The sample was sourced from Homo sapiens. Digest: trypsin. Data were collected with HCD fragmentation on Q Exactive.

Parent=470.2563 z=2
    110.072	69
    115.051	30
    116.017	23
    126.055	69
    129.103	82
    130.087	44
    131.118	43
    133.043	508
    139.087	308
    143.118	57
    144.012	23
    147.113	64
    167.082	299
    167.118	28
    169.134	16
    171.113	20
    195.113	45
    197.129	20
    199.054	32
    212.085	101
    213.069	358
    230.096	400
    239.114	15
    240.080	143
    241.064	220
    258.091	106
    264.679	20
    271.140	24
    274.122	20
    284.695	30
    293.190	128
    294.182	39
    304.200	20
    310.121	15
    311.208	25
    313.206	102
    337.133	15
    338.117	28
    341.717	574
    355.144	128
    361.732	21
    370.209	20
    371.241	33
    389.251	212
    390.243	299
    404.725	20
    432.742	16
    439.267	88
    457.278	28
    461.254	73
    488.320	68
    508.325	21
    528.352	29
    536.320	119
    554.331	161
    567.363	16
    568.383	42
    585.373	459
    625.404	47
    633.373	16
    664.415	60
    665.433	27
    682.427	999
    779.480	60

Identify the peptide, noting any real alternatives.
C[Carbamidomethyl]PPPVK[GG]K
Confidence: 99%

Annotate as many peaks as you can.
682.427  y5
341.717  y5 2+
133.043  a1
585.373  y4
230.096  a2
390.243  y6 2+
389.251  y2
240.080  b2-H2O
293.190  y4 2+
355.144  b3
536.320  internal PPVK[GG]
258.091  b2
439.267  internal PVK[GG]
129.103  y1-H2O
461.254  p-H2O 2+
488.320  y3
147.113  y1
779.480  y6
195.113  internal PP
130.087  y1-NH3
294.182  internal PPV
371.241  y2-H2O
167.118  internal PP-CO
197.129  internal PV
567.363  y4-H2O
169.134  internal PV-CO
633.373  internal PPPVK[GG]
337.133  b3-H2O

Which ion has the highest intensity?
The peak at m/z 682.427 is assigned to y5, which represents the last 5 residues (PPVKK), charge 1+.